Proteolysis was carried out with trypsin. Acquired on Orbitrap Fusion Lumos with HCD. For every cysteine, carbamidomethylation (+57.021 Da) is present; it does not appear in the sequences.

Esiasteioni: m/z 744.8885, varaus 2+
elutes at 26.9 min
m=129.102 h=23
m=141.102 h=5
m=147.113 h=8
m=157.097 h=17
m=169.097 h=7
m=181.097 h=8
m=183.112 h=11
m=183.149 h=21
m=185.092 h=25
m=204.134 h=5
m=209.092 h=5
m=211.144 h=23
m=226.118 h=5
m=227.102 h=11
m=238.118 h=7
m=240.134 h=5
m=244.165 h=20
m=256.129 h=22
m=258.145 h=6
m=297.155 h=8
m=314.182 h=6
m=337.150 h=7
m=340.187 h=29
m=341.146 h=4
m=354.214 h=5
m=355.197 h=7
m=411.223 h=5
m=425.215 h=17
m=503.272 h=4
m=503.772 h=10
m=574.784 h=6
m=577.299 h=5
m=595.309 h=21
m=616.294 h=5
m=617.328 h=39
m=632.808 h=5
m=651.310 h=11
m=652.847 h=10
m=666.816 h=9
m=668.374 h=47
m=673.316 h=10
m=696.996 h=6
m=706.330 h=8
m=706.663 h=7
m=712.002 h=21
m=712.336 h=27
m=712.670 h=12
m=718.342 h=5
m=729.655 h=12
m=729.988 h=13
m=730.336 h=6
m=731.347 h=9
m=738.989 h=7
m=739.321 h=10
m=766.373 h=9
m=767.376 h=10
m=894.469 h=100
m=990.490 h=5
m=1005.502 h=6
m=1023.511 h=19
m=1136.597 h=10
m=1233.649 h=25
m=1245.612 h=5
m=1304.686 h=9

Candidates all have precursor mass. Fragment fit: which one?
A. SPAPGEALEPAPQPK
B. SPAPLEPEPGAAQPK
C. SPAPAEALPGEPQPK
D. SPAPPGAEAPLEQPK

B. b and y ions matched to peaks: 10 for A, 14 for B, 10 for C and 10 for D.

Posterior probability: 99%
Annotation: y1-H2O = 129.10; internal-PA-CO = 141.10; y1 = 147.11; a2 = 157.10; internal-PA = 169.10; internal-PL-CO = 183.15; b2 = 185.09; internal-EP-H2O = 209.09; internal-PL = 211.14; internal-QP = 226.12; internal-EP = 227.10; b3-H2O = 238.12; y2 = 244.17; b3 = 256.13; internal-AQP = 297.16; internal-PLE = 340.19; y3-H2O = 354.21; y3-NH3 = 355.20; internal-APLE = 411.22; internal-PGAAQ = 425.22; b6-H2O = 577.30; b6 = 595.31; y12^2+ = 617.33; y13^2+ = 652.85; y7 = 668.37; y9 = 894.47; y10-H2O = 1005.50; y10 = 1023.51; y11 = 1136.60; y12 = 1233.65; b13 = 1245.61; y13 = 1304.69